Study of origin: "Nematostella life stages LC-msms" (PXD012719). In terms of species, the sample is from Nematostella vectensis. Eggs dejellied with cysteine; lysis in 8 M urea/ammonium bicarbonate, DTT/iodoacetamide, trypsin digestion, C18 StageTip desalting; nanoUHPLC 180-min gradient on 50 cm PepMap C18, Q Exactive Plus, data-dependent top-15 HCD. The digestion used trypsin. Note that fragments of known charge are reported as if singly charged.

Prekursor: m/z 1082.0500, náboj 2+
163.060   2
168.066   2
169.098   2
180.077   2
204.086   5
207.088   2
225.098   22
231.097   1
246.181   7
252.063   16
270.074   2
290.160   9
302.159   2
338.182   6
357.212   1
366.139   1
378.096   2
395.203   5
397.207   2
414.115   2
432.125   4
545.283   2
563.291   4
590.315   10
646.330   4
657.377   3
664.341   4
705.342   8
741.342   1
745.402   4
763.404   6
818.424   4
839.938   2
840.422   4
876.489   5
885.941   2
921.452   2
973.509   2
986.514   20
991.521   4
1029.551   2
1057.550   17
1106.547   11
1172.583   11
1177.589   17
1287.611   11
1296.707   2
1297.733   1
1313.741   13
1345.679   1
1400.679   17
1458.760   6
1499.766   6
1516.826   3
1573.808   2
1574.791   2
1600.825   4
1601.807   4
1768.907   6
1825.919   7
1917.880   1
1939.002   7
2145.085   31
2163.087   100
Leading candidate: HSLGPATVIDDAPAIDNTEVK - very strong, 99%
Chemical formula: C93H151N25O34 | Precursor mass error: -0.0 ppm | Backbone bonds with an ion: 14 of 20 | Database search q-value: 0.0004 | Source protein: transketolase (NEMVEDRAFT_v1g162417, A7RT86) | Position in protein: 286-306
Annotation:
169.098 int(PA)
207.088 b2-H2O+
225.098 b2+
231.097 int(TE)
246.181 y2+
338.182 b3+
357.212 y3-H2O+
395.203 b4+
397.207 int(PAID)
545.283 b6-H2O+
563.291 b6+
590.315 y5+
646.330 b7-H2O+
664.341 b7+
705.342 y6+
745.402 b8-H2O+
763.404 b8+
818.424 y7+
876.489 b9+
885.941 b18-H2O++
973.509 b10-H2O+
986.514 y9+
991.521 b10+
1057.550 y10+
1106.547 b11+
1172.583 y11+
1177.589 b12+
1287.611 y12+
1345.679 b14+
1400.679 y13+
1458.760 b15+
1499.766 y14+
1600.825 y15+
1768.907 y17+
1825.919 y18+
1939.002 y19+
2163.087 precursor+